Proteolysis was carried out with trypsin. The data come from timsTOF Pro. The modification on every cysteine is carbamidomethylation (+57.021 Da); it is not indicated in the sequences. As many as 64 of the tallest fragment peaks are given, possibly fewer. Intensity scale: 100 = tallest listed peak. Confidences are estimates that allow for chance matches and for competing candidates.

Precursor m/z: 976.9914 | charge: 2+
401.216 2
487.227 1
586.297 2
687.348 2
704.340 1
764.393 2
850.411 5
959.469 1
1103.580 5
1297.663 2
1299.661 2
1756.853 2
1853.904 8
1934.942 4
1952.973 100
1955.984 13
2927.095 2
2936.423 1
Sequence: VPGFGQTYPIEFLDQNK
Certainty: 90%
Runners-up: nothing close
PTMs: none
Calculated monoisotopic mass: 1951.9680 Da
Matched intensity: 82%
Backbone bonds with an ion: 7 of 16
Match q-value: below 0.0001
Order taken from the database: G3-F4, G5-Q6, P9-E11, F12-K17
Interpreted peaks:
401.216 2 b4
487.227 1 unassigned
586.297 2 b6
687.348 2 b7
704.340 1 unassigned
764.393 2 y6
850.411 5 b8
959.469 1 unassigned
1103.580 5 y9
1297.663 2 unassigned
1299.661 2 unassigned
1756.853 2 y15
1853.904 8 y16
1934.942 4 unassigned
1952.973 100 prec
1955.984 13 unassigned
2927.095 2 unassigned
2936.423 1 unassigned